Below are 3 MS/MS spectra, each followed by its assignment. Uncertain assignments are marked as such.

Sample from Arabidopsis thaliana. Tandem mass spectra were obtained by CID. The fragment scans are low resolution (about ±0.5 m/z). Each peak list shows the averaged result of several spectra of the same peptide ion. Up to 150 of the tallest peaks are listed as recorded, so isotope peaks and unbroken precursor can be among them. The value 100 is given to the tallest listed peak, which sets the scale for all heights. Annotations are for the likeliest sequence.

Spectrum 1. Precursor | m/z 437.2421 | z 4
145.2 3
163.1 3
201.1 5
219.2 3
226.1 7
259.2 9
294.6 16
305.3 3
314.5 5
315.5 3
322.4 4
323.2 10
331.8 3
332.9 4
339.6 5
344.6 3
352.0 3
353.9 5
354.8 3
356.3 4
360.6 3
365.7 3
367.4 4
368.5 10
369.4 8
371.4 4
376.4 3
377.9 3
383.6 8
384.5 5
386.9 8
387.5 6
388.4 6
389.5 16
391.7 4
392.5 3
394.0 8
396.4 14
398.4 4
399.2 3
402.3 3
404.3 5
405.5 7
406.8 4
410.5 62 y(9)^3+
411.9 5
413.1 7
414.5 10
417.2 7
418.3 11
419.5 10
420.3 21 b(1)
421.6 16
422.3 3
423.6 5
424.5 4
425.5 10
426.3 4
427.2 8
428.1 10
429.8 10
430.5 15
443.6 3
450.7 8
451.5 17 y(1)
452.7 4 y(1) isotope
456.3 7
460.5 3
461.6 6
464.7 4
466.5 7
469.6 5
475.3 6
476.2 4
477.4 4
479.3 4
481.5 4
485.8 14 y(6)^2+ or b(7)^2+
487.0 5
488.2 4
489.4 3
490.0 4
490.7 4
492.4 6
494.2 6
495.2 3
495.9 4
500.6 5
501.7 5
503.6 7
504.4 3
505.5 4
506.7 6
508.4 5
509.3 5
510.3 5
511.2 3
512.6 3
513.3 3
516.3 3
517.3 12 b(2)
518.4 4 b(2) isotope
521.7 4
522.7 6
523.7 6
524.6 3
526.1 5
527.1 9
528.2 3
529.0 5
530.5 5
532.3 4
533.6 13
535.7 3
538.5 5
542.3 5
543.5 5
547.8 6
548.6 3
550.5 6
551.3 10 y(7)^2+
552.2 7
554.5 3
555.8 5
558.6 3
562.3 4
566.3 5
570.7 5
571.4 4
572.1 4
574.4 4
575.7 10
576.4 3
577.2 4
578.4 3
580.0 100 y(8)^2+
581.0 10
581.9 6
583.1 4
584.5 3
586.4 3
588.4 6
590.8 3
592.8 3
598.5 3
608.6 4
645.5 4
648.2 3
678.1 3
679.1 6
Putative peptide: (+304.21)-DPAGMGHPVEK(+304.21)
Match probability: 99%

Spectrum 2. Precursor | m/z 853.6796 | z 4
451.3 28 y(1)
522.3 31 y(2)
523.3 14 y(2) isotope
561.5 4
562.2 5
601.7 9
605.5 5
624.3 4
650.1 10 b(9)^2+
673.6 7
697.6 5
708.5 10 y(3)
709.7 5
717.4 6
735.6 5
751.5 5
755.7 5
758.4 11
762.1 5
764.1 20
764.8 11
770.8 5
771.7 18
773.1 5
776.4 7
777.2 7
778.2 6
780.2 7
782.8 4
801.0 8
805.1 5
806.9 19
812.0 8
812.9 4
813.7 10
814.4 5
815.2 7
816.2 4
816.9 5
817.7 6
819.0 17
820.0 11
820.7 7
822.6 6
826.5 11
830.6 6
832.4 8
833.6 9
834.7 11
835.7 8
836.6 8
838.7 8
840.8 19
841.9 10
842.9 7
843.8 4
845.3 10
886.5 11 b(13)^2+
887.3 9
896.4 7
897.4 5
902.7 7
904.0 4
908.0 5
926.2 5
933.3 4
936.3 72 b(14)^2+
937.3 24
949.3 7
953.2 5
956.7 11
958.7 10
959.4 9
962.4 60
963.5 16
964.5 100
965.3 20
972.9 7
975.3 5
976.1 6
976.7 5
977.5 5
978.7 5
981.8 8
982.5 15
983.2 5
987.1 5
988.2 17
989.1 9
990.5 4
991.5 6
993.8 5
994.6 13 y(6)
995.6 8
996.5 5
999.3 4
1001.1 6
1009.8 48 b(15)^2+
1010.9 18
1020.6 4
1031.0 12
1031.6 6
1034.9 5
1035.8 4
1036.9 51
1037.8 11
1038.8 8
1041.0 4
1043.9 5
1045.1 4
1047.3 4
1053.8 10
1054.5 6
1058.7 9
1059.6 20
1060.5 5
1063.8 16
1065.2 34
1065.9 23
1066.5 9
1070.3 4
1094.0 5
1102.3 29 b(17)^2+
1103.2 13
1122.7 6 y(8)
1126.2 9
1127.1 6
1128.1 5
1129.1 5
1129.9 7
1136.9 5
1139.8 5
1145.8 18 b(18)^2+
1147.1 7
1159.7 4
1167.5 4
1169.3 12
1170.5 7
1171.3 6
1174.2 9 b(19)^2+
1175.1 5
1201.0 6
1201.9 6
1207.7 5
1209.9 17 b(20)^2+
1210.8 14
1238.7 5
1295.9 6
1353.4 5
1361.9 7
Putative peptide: (+304.21)-SGPYGQTFRPDNFVFGQSGAGN(+0.98)NWAK(+304.21)
Match probability: 80%
Other contenders: (+304.21)-SGPYGQTFRPDNFVFGQSGAGNN(+0.98)WAK(+304.21) - 20%
These differ only in where the modification sits.

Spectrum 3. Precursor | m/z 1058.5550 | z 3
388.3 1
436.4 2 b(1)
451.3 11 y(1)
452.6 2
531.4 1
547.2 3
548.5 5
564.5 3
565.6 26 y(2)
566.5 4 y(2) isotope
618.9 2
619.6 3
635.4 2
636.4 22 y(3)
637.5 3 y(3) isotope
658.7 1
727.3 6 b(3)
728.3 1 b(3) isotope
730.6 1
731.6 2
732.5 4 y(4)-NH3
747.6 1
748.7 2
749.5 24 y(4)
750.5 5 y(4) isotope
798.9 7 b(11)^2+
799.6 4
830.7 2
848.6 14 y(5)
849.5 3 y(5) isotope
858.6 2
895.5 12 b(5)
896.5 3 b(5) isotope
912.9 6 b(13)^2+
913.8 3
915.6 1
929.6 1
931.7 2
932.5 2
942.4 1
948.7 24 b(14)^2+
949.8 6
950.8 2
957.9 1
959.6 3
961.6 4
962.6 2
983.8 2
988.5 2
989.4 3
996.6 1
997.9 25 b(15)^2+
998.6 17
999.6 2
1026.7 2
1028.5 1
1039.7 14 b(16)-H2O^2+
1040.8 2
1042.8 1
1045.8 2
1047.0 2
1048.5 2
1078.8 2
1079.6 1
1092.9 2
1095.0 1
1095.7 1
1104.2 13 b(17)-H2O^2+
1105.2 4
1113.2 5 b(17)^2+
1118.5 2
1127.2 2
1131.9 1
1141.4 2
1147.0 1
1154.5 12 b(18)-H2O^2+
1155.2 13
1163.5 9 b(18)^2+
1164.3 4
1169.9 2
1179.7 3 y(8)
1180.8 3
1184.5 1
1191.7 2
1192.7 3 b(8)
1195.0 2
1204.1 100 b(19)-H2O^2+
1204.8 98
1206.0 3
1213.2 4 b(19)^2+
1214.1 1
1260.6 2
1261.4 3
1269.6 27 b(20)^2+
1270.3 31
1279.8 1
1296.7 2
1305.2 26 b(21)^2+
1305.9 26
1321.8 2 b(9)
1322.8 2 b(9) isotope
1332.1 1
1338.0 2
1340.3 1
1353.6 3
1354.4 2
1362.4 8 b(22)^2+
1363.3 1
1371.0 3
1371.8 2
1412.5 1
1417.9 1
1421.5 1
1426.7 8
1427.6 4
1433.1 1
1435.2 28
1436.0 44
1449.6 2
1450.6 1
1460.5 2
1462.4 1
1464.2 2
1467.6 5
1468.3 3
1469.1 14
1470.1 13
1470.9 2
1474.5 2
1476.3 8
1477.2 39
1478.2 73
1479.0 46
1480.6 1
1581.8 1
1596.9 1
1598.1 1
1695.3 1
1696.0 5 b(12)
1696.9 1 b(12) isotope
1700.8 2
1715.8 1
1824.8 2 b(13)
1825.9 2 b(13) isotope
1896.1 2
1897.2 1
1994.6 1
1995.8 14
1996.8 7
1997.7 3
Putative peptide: (+304.21)-MC(+57.02)MPAPTVEQFVEAVTETVLANK(+304.21)
Match probability: 99%